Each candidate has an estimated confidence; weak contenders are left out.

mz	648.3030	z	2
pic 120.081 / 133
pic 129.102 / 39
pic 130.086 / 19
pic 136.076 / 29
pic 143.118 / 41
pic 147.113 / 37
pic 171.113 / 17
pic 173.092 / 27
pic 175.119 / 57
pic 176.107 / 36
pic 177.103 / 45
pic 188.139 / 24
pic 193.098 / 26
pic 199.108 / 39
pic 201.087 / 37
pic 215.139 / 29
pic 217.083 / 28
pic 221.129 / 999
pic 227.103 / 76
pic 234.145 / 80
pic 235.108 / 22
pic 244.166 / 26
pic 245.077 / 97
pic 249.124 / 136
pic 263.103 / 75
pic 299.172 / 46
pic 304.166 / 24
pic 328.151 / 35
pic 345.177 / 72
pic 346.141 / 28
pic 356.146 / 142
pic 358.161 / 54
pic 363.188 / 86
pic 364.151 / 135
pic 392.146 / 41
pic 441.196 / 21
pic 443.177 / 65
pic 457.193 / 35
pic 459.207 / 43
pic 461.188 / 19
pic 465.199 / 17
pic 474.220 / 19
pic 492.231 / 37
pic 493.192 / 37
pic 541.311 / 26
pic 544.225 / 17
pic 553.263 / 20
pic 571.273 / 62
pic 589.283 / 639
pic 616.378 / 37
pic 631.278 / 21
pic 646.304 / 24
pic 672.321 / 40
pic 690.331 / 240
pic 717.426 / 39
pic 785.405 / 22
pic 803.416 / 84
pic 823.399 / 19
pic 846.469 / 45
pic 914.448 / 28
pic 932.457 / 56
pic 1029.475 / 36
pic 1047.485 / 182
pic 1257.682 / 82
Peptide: TFDQ[+0.9840]LTPEESK
Estimated probability: 99%
Precursor error: -1.1 ppm; Measured neutral mass: 1294.591 Da
Annotated peaks: Imm-F at 120.081; y1-H2O+ at 129.102; y1-NH3+ at 130.086; y1+ at 147.113; internal-TP-CO at 171.113; internal-TP at 199.108; internal-LT at 215.139; internal-ES at 217.083; a2+ at 221.129; internal-PE at 227.103; y2+ at 234.145; internal-FD-CO at 235.108; internal-DQ[+0.9840] at 245.077; b2+ at 249.124; internal-FD at 263.103; internal-TPE at 328.151; y3-H2O+ at 345.177; b3-H2O+ at 346.141; internal-PEE at 356.146; internal-DQ[+0.9840]L at 358.161; y3+ at 363.188; b3+ at 364.151; internal-FDQ[+0.9840] at 392.146; internal-PEES at 443.177; internal-TPEE at 457.193; internal-DQ[+0.9840]LT at 459.207; a4+ at 465.199; y4-H2O+ at 474.220; y4+ at 492.231; b4+ at 493.192; y5-H2O+ at 571.273; y5+ at 589.283; y6-H2O+ at 672.321; y6+ at 690.331; y7-H2O+ at 785.405; y7+ at 803.416; y8-H2O+ at 914.448; y8+ at 932.457; y9-H2O+ at 1029.475; y9+ at 1047.485

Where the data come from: Origin (species): Homo sapiens. Sample conditions: clinical group: histologically normal; time: fetal; material: placenta; extract: basic reversed-phase peptide fractionation; method: basic reversed-phase fractionation, LTQ Orbitrap Elite; fraction: 11. Digestion was done with trypsin. Fragmentation | HCD.